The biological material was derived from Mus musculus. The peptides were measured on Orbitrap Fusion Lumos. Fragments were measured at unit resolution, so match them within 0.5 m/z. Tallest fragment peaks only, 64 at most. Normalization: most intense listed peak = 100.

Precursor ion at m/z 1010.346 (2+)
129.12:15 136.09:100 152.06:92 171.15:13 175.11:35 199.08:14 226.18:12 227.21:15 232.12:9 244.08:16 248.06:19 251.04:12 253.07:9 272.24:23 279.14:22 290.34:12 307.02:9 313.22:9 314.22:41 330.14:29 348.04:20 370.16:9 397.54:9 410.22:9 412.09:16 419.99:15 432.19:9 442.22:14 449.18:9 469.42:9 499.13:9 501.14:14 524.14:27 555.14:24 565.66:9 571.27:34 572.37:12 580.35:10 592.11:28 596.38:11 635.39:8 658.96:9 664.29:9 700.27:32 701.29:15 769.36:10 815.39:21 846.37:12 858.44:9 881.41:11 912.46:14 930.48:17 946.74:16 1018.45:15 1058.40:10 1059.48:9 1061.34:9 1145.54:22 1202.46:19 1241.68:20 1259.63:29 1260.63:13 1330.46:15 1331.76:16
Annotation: y1 175.11, y5 571.27, y6 700.27, y7 815.39, y8 930.48, y9 1058.40, y10 1145.54, y11 1202.46, y12 1259.63, y13 1330.46, b3 412.09, y3-NH3 410.22, b2-H3PO4 199.08, b2-H2O 279.14, b3-H3PO4 314.22, b5-H3PO4 592.11, immonium Y 136.09, y5 M+1 572.37, y6 M+1 701.29, y12 M+1 1260.63
Best hit: S(+79.97)EDYDAGGSQDDEGSHDR
Probability: 99%
Mods: phosphorylation on S1; Molecular formula: C74H107N24O41P; Theoretical neutral mass: 2018.6763 Da; Bond coverage: 11 of 17; Source protein: BTB/POZ domain-containing protein 8 (Btbd8, D3YUB6); Species: Mus musculus